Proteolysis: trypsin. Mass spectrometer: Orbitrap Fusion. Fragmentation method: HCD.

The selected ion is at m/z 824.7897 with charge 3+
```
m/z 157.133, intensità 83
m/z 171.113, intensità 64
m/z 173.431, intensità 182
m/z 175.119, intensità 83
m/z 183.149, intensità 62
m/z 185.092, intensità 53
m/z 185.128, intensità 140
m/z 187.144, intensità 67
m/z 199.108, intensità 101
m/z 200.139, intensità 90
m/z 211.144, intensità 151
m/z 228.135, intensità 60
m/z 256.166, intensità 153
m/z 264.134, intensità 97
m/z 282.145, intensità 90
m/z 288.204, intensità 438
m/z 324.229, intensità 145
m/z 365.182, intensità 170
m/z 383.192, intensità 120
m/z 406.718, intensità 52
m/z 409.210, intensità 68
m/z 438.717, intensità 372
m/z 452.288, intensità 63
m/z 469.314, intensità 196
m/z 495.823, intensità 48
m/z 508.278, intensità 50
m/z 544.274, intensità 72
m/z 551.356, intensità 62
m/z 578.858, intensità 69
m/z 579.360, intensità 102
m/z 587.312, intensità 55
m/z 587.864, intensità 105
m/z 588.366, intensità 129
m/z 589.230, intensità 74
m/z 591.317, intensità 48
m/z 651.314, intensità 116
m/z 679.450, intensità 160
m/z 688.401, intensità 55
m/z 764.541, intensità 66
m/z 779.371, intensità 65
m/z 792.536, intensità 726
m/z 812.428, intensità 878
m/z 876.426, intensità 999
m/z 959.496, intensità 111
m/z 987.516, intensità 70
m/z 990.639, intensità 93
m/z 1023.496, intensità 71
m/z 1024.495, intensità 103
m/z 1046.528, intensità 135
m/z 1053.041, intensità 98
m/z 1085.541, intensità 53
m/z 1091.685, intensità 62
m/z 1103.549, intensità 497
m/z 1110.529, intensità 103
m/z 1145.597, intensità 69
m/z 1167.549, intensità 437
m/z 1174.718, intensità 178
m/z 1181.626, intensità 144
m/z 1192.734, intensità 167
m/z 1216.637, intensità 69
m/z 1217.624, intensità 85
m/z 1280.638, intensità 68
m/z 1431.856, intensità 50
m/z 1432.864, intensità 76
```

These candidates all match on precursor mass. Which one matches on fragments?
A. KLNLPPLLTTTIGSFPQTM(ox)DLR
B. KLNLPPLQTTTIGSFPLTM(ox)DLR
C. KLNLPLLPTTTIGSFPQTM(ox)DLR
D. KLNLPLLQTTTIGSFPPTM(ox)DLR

C, peptide KLNLPLLPTTTIGSFPQTM(ox)DLR.

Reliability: near certain
Peak annotations: [(175.119, "y1"), (288.204, "y2"), (651.314, "y5"), (779.371, "y6"), (876.426, "y7"), (438.717, "y7^2"), (1023.496, "y8"), (1110.529, "y9"), (1167.549, "y10"), (1280.638, "y11"), (469.314, "b4"), (679.450, "b6"), (792.536, "b7"), (990.639, "b9"), (495.823, "b9^2"), (1091.685, "b10"), (1192.734, "b11"), (587.312, "y5-CH4SO"), (812.428, "y7-CH4SO"), (406.718, "y7-CH4SO^2"), (959.496, "y8-CH4SO"), (1046.528, "y9-CH4SO"), (1103.549, "y10-CH4SO"), (1216.637, "y11-CH4SO"), (452.288, "b4-NH3"), (1174.718, "b11-H2O"), (587.864, "b11-H2O^2"), (1431.856, "b14-H2O"), (764.541, "a7"), (171.113, "internal-IG"), (183.149, "internal-LP-CO"), (199.108, "internal-PT"), (200.139, "internal-LN-CO"), (211.144, "internal-LP"), (228.135, "internal-LN"), (324.229, "internal-LPL"), (589.230, "internal-PQTM(ox)D"), (588.366, "b11-H2O^2+i"), (1432.864, "b14-H2O+i")]